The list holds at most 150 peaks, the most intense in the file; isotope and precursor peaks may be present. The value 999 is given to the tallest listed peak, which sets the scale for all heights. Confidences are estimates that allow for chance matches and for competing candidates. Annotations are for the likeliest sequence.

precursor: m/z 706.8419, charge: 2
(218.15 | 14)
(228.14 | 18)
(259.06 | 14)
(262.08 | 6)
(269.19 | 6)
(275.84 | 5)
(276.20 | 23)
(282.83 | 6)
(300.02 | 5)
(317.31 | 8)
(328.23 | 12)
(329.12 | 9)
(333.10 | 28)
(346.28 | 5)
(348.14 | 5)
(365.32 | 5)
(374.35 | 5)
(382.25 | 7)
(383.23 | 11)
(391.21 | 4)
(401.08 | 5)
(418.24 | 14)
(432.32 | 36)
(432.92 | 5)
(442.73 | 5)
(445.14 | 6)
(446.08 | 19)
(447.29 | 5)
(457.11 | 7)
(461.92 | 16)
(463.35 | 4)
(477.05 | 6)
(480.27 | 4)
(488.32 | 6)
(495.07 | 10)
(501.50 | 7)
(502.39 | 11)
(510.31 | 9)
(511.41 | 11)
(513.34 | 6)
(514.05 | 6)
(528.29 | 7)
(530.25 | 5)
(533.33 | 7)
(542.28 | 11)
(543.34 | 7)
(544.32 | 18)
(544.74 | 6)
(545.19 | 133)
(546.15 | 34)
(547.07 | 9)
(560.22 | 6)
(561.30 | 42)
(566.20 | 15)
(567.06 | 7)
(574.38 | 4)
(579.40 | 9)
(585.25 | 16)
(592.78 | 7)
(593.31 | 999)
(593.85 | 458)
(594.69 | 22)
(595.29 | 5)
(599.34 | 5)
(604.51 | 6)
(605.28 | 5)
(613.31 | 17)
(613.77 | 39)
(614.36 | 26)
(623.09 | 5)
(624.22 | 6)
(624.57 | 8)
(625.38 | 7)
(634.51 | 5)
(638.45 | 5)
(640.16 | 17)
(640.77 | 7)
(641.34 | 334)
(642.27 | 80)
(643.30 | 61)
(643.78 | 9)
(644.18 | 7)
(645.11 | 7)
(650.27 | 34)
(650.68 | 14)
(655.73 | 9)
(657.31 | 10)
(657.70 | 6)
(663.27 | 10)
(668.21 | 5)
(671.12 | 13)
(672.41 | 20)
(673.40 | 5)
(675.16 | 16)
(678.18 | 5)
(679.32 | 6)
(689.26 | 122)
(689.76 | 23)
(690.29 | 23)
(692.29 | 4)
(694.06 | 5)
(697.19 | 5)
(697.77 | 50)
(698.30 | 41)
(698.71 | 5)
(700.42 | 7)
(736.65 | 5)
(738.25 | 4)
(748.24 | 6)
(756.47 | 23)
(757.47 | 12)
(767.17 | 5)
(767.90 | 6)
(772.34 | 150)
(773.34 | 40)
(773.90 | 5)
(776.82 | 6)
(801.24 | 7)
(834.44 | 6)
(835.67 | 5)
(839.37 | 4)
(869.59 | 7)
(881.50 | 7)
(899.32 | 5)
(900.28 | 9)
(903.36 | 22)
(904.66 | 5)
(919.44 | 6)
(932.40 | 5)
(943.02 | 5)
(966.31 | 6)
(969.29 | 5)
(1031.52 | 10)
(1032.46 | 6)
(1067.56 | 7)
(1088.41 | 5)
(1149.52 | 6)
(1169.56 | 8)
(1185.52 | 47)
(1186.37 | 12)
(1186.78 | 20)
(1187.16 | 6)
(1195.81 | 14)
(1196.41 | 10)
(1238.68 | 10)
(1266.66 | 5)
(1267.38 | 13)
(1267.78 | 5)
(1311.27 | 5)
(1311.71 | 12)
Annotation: 641.34 y6, 756.47 y7, 903.36 y8, 545.19 y10(2+), 1185.52 y11, 593.31 y11(2+), 650.27 y12(2+), 772.34 b7, 697.77 precursor-H2O(2+), 642.27 y6+i, 757.47 y7+i, 773.34 b7+i, 1186.37 y11+i
Proposed peptides:
- INPGQM[Oxidation]DPPTQAK 99%
Calculated monoisotopic mass: 1411.6766 Da; Precursor error: -5.2 ppm; Bond coverage: 6 of 12; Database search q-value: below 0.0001; Source protein: DUF6815 domain-containing protein (AB1Y20_023403, A0AB34JDR4); Organism: Prymnesium parvum

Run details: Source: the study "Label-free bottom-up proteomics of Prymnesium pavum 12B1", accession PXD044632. The origin of the sample is Prymnesium parvum. The sample: strain: 12B1; material: lyophilized cell pellet; extract: tryptic peptides (urea/SDS lysate). Enzyme: trypsin. Fragment spectra were generated by CID and measured on Orbitrap Fusion. Fragment masses are of low resolution, good to about 0.5 m/z.